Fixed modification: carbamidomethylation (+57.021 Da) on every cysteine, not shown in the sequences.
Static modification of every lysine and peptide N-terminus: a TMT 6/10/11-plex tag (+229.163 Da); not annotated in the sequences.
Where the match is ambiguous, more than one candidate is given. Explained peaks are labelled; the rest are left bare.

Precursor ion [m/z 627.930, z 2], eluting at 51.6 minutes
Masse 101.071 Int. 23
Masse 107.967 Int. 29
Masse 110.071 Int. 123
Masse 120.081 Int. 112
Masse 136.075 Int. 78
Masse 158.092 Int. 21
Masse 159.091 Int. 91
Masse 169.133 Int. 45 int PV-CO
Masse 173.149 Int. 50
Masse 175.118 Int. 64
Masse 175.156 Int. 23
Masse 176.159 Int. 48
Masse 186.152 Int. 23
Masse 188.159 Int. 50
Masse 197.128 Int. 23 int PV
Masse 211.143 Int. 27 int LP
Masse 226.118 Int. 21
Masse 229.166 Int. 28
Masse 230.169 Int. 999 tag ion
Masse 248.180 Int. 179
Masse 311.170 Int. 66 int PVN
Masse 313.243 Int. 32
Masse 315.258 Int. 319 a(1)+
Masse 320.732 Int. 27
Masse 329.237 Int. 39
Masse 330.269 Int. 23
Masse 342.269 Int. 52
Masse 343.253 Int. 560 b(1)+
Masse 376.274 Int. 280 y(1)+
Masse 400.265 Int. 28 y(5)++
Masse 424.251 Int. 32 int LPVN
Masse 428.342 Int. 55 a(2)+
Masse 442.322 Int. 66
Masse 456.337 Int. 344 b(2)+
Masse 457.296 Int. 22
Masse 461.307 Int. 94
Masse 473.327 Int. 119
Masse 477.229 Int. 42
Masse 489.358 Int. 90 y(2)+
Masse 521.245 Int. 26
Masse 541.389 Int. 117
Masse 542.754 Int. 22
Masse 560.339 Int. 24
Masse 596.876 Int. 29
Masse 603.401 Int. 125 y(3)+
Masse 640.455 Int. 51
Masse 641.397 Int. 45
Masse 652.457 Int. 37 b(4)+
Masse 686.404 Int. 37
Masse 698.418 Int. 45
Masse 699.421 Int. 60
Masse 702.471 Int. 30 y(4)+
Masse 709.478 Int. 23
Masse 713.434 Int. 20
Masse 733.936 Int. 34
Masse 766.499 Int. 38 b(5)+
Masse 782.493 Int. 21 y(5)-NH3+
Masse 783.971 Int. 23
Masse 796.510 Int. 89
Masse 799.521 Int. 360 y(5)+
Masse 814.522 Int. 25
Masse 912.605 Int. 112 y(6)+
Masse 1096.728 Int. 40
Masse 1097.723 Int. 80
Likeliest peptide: ILPVNLK [95%] or LLPVNLK [5%]
The I/L forms fit the peaks equally well.
Formula: C54[13C]8H109N11[15N]2O13
Calculated monoisotopic mass: 1253.8477 Da
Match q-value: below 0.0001

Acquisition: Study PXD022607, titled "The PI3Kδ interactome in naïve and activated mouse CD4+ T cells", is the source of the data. Sample species: Mus musculus. The sample: material: CD4+ T cell blasts; extract: streptavidin affinity purification; mixed: p110δ-AviTag vs control pull-down, unstimulated vs TCR-stimulated. The digestion used trypsin. Instrument used: Q Exactive Plus. Fragmentation used: HCD.